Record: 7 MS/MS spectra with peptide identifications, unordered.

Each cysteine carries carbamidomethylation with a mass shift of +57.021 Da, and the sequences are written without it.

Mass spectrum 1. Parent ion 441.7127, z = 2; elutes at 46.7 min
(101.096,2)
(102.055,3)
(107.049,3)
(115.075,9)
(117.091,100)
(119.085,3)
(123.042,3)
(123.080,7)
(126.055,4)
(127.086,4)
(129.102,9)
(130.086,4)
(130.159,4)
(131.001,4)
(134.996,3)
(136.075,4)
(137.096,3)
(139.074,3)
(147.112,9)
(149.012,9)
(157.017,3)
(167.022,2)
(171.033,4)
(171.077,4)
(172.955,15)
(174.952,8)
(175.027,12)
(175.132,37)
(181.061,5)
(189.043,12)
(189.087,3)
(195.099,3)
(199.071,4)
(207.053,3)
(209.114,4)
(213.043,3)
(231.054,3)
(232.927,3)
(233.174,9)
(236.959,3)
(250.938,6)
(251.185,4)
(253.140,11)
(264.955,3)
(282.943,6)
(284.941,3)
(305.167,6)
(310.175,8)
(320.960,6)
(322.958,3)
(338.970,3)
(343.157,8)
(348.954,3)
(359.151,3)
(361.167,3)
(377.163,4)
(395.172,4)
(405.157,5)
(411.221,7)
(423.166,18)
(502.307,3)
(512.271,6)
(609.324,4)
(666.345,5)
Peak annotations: [(147.112, "y1 +K"), (310.175, "y2 +Y"), (411.221, "y3 +T"), (512.271, "y4 +T"), (609.324, "y5 +P"), (305.167, "y5++"), (666.345, "y6 +G"), (129.102, "y1-H2O"), (130.086, "y1-NH3"), (199.071, "b2-H2O"), (102.055, "a1"), (189.087, "a2"), (136.075, "imm(Y)")]
Peptide call: ESGPTTYK
Probability: 0.90
Mass error: -2.5 ppm | Intensity explained: 15% | Bonds covered: 6 of 7 | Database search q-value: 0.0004 | Residues the ladder does not order: E1-S2

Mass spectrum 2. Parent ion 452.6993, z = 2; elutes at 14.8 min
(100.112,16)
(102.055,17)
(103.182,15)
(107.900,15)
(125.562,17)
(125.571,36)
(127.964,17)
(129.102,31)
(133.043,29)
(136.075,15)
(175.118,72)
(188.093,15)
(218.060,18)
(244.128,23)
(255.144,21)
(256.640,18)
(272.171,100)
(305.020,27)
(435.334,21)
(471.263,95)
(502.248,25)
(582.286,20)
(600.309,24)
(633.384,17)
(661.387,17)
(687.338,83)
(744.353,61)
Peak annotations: [(175.118, "y1 +R"), (272.171, "y2 +P"), (471.263, "y4 +AQ"), (600.309, "y5 +E"), (687.338, "y6 +S"), (744.353, "y7 +G"), (218.060, "b2 +CG"), (255.144, "y2-NH3"), (133.043, "a1"), (102.055, "imm(E)")]
Peptide call: CGSEAQPR
Probability: 0.99
Mass error: -3.1 ppm | Intensity explained: 60% | Bonds covered: 6 of 7 | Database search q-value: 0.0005 | Residues the ladder does not order: A5-Q6

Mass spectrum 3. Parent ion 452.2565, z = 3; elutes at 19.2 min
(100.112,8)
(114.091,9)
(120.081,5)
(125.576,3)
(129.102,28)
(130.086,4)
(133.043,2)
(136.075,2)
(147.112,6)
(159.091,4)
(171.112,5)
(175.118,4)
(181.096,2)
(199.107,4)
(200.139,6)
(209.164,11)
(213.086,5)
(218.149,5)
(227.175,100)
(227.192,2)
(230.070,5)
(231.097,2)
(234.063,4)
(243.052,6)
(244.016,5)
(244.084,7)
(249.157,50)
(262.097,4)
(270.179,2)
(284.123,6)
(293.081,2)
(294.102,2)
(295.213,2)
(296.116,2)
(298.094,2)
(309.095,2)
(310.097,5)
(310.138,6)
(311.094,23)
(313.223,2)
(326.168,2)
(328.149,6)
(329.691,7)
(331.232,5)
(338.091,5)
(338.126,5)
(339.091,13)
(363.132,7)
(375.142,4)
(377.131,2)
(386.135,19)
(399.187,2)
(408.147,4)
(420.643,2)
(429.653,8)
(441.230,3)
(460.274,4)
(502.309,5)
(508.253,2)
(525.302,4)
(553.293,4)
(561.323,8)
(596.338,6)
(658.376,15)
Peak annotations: [(147.112, "y1 +K"), (218.149, "y2 +A"), (331.232, "y3 +L"), (460.274, "y4 +E"), (561.323, "y5 +T"), (658.376, "y6 +P"), (329.691, "y6++"), (200.139, "b2 +AK"), (313.223, "b3 +L"), (525.302, "b5 +PD"), (596.338, "b6 +A"), (129.102, "y1-H2O"), (130.086, "y1-NH3"), (295.213, "b3-H2O")]
Peptide call: AKLPDATPTELAK
Probability: 0.99
Mass error: -2.0 ppm | Intensity explained: 21% | Bonds covered: 10 of 12 | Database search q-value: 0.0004 | From protein: Vitamin D-binding protein (GC, P02774) | Residues the ladder does not order: A1-K2, P4-D5

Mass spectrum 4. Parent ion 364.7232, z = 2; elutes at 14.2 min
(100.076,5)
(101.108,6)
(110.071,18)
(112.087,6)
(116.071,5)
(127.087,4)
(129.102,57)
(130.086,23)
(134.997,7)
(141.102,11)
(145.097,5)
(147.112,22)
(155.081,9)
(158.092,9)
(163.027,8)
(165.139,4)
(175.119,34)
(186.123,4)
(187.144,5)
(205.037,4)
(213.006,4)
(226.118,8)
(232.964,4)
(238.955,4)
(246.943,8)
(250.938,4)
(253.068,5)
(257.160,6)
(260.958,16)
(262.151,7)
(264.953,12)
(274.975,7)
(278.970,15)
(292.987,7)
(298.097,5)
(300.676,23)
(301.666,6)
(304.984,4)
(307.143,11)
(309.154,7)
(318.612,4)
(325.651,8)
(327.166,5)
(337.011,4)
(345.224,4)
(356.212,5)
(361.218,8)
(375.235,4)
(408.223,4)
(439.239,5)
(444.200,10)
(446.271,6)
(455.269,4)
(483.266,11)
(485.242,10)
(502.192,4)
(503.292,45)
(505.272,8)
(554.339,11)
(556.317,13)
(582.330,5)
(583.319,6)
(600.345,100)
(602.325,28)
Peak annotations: [(175.119, "y1 +R"), (446.271, "y4 +LTG"), (503.292, "y5 +G"), (600.345, "y6 +P"), (300.676, "y6++"), (158.092, "y1-NH3"), (582.330, "y6-H2O"), (583.319, "y6-NH3"), (101.108, "a1"), (356.212, "prec-NH3++"), (112.087, "imm(R-NH3)")]
Peptide call: KPGLTGR
Probability: 0.98
Mass error: -3.1 ppm | Intensity explained: 34% | Bonds covered: 4 of 6 | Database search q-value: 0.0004 | From protein: E3 ubiquitin-protein ligase UBR2 (UBR2, Q8IWV8) | Residues the ladder does not order: L4-G6

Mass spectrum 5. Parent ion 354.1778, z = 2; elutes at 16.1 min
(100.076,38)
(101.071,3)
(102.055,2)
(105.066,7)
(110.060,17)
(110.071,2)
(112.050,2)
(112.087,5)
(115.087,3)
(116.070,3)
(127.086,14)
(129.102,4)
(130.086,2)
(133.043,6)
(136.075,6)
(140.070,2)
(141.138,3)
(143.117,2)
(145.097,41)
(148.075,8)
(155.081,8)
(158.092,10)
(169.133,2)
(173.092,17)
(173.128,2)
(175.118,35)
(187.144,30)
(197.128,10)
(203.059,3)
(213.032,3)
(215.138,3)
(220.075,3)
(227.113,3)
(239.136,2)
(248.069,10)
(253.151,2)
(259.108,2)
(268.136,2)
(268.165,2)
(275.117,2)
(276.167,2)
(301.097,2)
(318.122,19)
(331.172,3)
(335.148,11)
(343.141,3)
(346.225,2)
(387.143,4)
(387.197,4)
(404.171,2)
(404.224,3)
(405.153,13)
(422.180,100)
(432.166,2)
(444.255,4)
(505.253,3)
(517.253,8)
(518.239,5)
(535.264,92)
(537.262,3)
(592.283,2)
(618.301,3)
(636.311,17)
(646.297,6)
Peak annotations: [(175.118, "y1 +R"), (276.167, "y2 +T"), (404.224, "y4 +GA"), (535.264, "y5 +M"), (268.136, "y5++"), (636.311, "y6 +T"), (173.092, "b2 +AT"), (158.092, "y1-NH3"), (387.197, "y4-NH3"), (517.253, "y5-H2O"), (518.239, "y5-NH3"), (618.301, "y6-H2O"), (155.081, "b2-H2O"), (343.141, "b4-H2O"), (145.097, "a2"), (112.087, "imm(R-NH3)")]
Peptide call: ATMGATR
Probability: 0.99
Mass error: -3.1 ppm | Intensity explained: 40% | Bonds covered: 5 of 6 | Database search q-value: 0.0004 | From protein: Retinitis pigmentosa 1-like 1 protein (RP1L1, Q8IWN7) | Residues the ladder does not order: G4-A5

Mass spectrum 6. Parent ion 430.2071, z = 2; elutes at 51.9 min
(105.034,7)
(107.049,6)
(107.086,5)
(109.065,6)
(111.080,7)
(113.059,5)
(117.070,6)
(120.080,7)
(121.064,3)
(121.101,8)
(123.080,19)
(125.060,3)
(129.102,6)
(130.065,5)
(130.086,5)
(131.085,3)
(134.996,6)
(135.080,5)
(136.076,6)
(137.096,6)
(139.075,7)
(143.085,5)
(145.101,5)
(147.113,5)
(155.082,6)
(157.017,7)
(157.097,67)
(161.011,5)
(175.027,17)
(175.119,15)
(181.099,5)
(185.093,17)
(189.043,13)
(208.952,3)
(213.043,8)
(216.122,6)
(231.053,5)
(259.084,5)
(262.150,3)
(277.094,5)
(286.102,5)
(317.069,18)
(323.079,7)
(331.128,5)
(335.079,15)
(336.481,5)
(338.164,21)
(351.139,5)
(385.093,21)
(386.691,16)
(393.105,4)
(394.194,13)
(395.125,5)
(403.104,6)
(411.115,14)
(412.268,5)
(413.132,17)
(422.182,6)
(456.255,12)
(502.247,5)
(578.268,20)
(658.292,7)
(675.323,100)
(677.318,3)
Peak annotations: [(175.119, "y1 +R"), (262.150, "y2 +S"), (422.182, "y3 +C"), (578.268, "y5 +GV"), (675.323, "y6 +P"), (338.164, "y6++"), (386.691, "y7++ +P"), (185.093, "b2 +SP"), (658.292, "y6-NH3"), (157.097, "a2"), (155.082, "internal PG")]
Peptide call: SPPGVCSR
Probability: 0.99
Mass error: -2.5 ppm | Intensity explained: 42% | Bonds covered: 6 of 7 | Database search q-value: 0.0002 | From protein: Alpha-2-antiplasmin (SERPINF2, P08697) | Residues the ladder does not order: G4-V5

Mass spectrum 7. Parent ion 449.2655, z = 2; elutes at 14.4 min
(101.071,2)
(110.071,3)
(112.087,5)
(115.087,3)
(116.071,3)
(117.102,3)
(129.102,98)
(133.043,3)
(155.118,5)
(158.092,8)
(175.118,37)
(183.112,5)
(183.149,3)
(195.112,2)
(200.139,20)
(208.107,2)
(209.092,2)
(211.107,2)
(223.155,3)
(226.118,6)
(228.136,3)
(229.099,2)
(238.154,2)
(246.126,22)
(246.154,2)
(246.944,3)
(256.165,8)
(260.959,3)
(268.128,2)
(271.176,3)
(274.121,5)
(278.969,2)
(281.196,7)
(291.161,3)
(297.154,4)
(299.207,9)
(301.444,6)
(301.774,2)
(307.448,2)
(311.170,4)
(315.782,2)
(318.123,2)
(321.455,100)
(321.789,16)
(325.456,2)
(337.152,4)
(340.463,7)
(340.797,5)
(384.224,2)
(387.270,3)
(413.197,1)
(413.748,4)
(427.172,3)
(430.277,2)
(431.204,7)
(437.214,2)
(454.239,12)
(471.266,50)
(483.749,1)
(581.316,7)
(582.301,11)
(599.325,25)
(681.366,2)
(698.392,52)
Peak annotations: [(175.118, "y1 +R"), (246.154, "y2 +A"), (471.266, "y4 +PQ"), (599.325, "y5 +Q"), (698.392, "y6 +V"), (413.748, "y7++ +K"), (200.139, "b2 +AK"), (299.207, "b3 +V"), (158.092, "y1-NH3"), (454.239, "y4-NH3"), (582.301, "y5-NH3"), (681.366, "y6-NH3"), (183.112, "b2-NH3"), (281.196, "b3-H2O"), (297.154, "internal PQA"), (101.071, "imm(Q)"), (112.087, "imm(R-NH3)")]
Peptide call: AKVQPQAR
Probability: 0.99
Mass error: -3.1 ppm | Intensity explained: 40% | Bonds covered: 6 of 7 | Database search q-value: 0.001 | From protein: Carboxypeptidase N catalytic chain (CPN1, P15169) | Residues the ladder does not order: P5-Q6

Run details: Organisms in this study: Mycobacterium tuberculosis and Homo sapiens. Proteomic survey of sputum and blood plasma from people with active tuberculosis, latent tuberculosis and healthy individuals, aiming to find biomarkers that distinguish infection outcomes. Digestion protease: trypsin. Instrument = Q Exactive; fragmentation = HCD.